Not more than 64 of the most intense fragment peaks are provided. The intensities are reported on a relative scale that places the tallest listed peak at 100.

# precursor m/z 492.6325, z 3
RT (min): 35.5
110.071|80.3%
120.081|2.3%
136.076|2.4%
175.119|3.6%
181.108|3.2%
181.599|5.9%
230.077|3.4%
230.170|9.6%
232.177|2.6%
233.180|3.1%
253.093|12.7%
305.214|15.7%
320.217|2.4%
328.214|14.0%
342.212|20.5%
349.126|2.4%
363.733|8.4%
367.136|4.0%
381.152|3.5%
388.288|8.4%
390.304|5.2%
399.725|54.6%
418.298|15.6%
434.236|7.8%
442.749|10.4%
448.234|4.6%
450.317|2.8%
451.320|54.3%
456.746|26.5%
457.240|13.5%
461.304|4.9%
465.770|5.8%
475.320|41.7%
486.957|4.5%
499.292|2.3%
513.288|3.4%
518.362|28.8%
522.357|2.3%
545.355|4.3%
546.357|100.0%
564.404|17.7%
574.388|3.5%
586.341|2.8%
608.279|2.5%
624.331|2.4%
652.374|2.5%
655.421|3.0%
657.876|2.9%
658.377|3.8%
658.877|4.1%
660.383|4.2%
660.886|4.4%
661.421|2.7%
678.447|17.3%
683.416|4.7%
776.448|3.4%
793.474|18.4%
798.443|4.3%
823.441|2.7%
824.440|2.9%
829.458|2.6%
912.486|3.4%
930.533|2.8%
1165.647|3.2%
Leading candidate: [TMTpro]-LGAHDNLK[TMTpro], secure, 99%
Precursor error: +0.2 ppm
Intensity explained: 78%
Taxon: Mus musculus
Fragment ions: 451.320: y1+; 564.404: y2+; 678.447: y3+; 793.474: y4+; 930.533: y5+; 465.770: y5++; 418.298: b1+; 475.320: b2+; 546.357: b3+; 683.416: b4+; 342.212: b4++; 798.443: b5+; 399.725: b5++; 912.486: b6+; 456.746: b6++; 513.288: b7++; 661.421: y3-NH3+; 776.448: y4-NH3+; 448.234: b6-NH3++; 390.304: a1+; 518.362: a3+; 655.421: a4+; 486.957: precursor-NH3+++; 230.077: DN internal; 253.093: HD internal; 367.136: HDN internal; 381.152: GAHD internal; 110.071: imm. H; 305.214: tag ion

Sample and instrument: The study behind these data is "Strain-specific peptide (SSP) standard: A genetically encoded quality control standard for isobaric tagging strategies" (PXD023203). The sample originates from Mus musculus. Sample details: material: liver; mixed channels: liver from 8 mouse strains (129S1/SvImJ, A/J, C57BL/6J, CAST/EiJ, NOD/ShiLtJ, NZO/HlLtJ, PWK/PhJ, WSB/EiJ). The digest was prepared with trypsin. Peptides were fragmented with HCD and the spectra were recorded on Orbitrap Eclipse.